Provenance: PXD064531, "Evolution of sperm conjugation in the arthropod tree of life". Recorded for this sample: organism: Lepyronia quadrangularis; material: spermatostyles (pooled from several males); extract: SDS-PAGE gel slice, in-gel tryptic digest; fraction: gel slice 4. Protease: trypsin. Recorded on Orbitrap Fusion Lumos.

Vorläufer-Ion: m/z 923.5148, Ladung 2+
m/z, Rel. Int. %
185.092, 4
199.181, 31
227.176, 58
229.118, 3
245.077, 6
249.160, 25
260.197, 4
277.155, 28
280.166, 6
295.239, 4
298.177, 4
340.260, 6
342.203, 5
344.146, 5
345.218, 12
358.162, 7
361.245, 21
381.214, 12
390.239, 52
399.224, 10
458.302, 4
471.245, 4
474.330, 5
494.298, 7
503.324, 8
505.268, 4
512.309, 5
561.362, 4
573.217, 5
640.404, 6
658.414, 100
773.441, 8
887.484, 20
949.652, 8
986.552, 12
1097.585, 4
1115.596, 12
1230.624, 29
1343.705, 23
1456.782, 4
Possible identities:
1. LLYLLDEVNDPSITLK, 0.99
Modifications: none; Molecular formula: C85H140N18O27; Matched intensity: 90%; Bond coverage: 13 of 15; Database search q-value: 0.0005; Protein: Cytochrome c oxidase subunit 2 (COII, D8WYI2); Protein positions: 82-97; Observed mass: 1845.015 Da; Order not fixed by the main ion series: L15-K16
Labelled peaks: {"y6+": 658.414, "b2+": 227.176, "b3+": 390.239, "a2+": 199.181, "y11+": 1230.624, "LY internal": 277.155, "LY-CO internal": 249.160, "y12+": 1343.705, "y3+": 361.245, "y8+": 887.484, "y10+": 1115.596, "y9+": 986.552, "PSIT internal": 399.224, "b4+": 503.324, "y7+": 773.441, "LDE internal": 358.162, "y6-H2O+": 640.404, "DE internal": 245.077, "PSI-H2O internal": 280.166, "PSITL internal": 512.309, "LLD internal": 342.203, "DEV internal": 344.146, "y4+": 474.330, "y2+": 260.197, "LLDE internal": 471.245, "PSI internal": 298.177, "y10-H2O+": 1097.585, "y13+": 1456.782, "PS internal": 185.092, "YLLD internal": 505.268, "y5+": 561.362, "LD internal": 229.118}